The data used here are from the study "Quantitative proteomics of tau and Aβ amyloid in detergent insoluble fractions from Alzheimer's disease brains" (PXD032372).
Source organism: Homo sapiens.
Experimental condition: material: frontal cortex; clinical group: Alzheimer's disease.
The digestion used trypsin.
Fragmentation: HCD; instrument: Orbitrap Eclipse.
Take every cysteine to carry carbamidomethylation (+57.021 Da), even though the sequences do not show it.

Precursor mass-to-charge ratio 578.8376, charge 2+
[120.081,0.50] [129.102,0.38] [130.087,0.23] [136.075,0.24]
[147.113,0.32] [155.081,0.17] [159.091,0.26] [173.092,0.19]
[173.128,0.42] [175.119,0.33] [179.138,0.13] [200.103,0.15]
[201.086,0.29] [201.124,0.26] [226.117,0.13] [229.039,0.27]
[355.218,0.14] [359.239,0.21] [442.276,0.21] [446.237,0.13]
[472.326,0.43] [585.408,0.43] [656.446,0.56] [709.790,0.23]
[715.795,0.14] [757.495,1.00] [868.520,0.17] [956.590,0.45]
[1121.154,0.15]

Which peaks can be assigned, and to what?
175.119 -> y1 +R, 359.239 -> y3 +IA, 472.326 -> y4 +I, 585.408 -> y5 +I, 656.446 -> y6 +A, 757.495 -> y7 +T, 956.590 -> y9 +AQ, 201.086 -> b2 +EA, 868.520 -> y8-NH3, 173.092 -> a2, 200.103 -> int. AQ

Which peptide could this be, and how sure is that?
EAAQTAIIIAR (0.99)

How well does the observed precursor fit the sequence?
Calculation gives m/z 578.8379, hence an error of -0.5 ppm.